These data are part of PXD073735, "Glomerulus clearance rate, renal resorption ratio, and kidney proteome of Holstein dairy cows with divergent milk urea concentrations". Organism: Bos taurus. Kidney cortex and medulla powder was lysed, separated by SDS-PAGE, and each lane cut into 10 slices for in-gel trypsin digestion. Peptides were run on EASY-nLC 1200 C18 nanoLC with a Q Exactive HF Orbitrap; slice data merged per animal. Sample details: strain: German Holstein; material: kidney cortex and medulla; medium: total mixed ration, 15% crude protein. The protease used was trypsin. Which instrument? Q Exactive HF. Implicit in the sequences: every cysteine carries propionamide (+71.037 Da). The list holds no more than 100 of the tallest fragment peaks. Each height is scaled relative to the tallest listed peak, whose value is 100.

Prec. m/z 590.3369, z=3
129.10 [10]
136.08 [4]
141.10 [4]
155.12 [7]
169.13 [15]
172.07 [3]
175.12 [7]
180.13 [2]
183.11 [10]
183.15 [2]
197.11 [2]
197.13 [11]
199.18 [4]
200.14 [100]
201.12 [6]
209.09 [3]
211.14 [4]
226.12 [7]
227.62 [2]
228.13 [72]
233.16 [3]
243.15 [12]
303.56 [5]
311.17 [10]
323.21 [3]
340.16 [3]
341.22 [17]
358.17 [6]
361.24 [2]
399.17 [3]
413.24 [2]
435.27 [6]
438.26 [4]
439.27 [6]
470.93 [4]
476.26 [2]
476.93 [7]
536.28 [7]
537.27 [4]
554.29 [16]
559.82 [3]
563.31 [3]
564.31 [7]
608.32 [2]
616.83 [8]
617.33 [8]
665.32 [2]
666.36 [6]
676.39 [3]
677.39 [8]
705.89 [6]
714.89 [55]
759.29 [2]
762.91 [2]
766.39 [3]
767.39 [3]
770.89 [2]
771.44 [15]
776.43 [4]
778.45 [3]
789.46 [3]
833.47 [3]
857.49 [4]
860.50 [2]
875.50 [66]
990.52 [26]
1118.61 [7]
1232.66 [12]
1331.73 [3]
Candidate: NIIPVNKDPTLEFLR, probability 0.99
Elemental formula: C81H133N21O23
Calculated mass: 1767.9883 Da
Error: +0.3 ppm
Source protein: Mitochondrial 2-oxodicarboxylate carrier (SLC25A21, A0JN87)
Position in protein: 195-209
Organism: Bos taurus
Order not fixed by the main ion series: N1-I2, F13-L14
Peak assignments: y1 = 175.12 | y3 = 435.27 | y4 = 564.31 | y5 = 677.39 | y6 = 778.45 | y7 = 875.50 | y8 = 990.52 | y9 = 1118.61 | y9++ = 559.82 | y10 = 1232.66 | y10++ = 616.83 | y11 = 1331.73 | y11++ = 666.36 | y12++ = 714.89 | y12+++ = 476.93 | y13++ = 771.44 | b2 = 228.13 | b3 = 341.22 | y7-H2O = 857.49 | y10-NH3++ = 608.32 | y12-H2O++ = 705.89 | b3-H2O = 323.21 | a2 = 200.14 | internal-PV-CO = 169.13 | internal-IP-CO = 183.15 | internal-PV = 197.13 | internal-IP = 211.14 | internal-NK = 243.15 | internal-PVN = 311.17 | internal-NKD = 358.17 | internal-PVNK = 439.27 | internal-PVNKD = 554.29 | y10++ isotope = 617.33